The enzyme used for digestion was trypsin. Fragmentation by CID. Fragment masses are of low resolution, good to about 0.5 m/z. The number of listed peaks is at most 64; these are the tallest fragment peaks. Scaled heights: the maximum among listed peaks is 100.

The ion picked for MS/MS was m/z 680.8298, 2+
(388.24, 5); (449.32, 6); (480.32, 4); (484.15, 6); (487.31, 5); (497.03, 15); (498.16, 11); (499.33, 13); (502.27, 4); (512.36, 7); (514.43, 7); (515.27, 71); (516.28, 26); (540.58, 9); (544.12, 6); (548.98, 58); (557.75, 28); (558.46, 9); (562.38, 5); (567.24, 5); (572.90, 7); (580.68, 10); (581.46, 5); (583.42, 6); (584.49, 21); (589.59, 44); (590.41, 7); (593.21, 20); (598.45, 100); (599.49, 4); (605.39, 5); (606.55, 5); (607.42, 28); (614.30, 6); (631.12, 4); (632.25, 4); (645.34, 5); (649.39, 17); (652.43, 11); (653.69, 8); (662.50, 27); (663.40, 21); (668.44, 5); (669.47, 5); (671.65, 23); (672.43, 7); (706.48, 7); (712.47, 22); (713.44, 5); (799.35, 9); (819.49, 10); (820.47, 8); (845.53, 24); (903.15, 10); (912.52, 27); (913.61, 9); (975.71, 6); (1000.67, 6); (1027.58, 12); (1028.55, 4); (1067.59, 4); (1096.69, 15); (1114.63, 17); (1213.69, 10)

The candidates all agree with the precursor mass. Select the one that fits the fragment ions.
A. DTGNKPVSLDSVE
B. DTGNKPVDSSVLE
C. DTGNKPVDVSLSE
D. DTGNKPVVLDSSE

The answer is DTGNKPVSLDSVE, option A. Ion matches (b and y): 18 for A, 10 for B, 10 for C and 10 for D.

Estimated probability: 0.99
Ions assigned:
- b12-H2O++, 598.45
- b11-H2O++, 548.98
- b12++, 607.42
- b9+, 912.52
- b5+, 516.28
- y8+, 845.53
- b7+, 712.47
- b11+, 1114.63
- y6+, 649.39
- b11-H2O+, 1096.69
- b5-NH3+, 499.33
- b10+, 1027.58
- b12+, 1213.69
- b8+, 799.35
- b9+ isotope, 913.61
- y11++, 572.90
- y4+, 449.32
- b7+ isotope, 713.44
- b4+, 388.24
- y5+, 562.38
- y9++, 487.31
- b10+ isotope, 1028.55